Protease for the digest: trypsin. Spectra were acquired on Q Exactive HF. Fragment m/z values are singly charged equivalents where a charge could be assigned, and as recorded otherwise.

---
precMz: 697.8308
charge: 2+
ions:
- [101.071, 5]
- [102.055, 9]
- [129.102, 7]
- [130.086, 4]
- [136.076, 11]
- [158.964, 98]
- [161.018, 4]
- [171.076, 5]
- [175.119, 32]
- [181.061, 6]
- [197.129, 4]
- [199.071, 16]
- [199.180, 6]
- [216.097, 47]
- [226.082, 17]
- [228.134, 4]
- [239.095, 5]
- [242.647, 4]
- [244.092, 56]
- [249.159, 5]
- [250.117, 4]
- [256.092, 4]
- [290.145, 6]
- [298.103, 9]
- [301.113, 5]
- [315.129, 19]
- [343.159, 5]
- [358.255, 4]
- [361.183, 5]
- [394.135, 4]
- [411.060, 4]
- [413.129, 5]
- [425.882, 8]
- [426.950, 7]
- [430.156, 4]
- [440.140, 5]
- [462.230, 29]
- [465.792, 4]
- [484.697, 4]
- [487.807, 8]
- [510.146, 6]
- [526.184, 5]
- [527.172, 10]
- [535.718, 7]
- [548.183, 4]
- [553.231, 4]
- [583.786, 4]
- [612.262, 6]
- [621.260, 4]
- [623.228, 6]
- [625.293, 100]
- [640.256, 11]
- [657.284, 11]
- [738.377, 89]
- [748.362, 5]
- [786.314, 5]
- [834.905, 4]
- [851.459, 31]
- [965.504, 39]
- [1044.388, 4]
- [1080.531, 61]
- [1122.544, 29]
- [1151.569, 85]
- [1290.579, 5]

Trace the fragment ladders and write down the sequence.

The precursor at m/z 697.8308 with charge 2+ has a neutral mass of 1393.647 Da.

y ions, from the C-terminus, starting at water plus a proton (19.018):
y1 175.119: +156.101 = R
y2 290.145: +115.026 = D
y3 361.183: +71.038 = A
y4 462.230: +101.047 = T
y5 625.293: +163.063 = Y
y6 738.377: +113.084 = L/I
y7 851.459: +113.082 = L/I
y8 965.504: +114.045 = N
y9 1080.531: +115.027 = D
y10 1151.569: +71.038 = A
Difference between MH+ and the last y ion: 243.09 = tentatively D + Q, or E + N, or G + W, order unknown

b-ion ladder, read starting at the N-terminus, from a single proton (1.007):
b2 244.092: +243.085 = tentatively D + Q, or E + N, or G + W, order unknown
b3 315.129: +71.037 = A
b4 430.156: +115.027 = D
b6 657.284: +227.128 = tentatively A + R, or L/I + N, or Q + V, order unknown

Partial sequence: [243.085]ADNLLYTADR. L = Leu or Ile.

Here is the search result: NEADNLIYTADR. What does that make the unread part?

243.085 = NE (calculated 243.086)
Whole peptide: calculated 1393.647 Da, measured 1393.647.

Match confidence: secure, 99%
Interpreted peaks: immonium E at 102.055, immonium Y at 136.076, y1 at 175.119, a2 at 216.097, b2-H2O at 226.082, internal-NL at 228.134, b2 at 244.092, y2 at 290.145, b3-NH3 at 298.103, internal-ADN at 301.113, b3 at 315.129, internal-DNL at 343.159, y3 at 361.183, b4-NH3 at 413.129, b4 at 430.156, y4 at 462.230, b5-H2O at 526.184, b5-NH3 at 527.172, y5 at 625.293, b6-NH3 at 640.256, b6 at 657.284, y6 at 738.377, y7 at 851.459, y8 at 965.504, y9 at 1080.531, y10 at 1151.569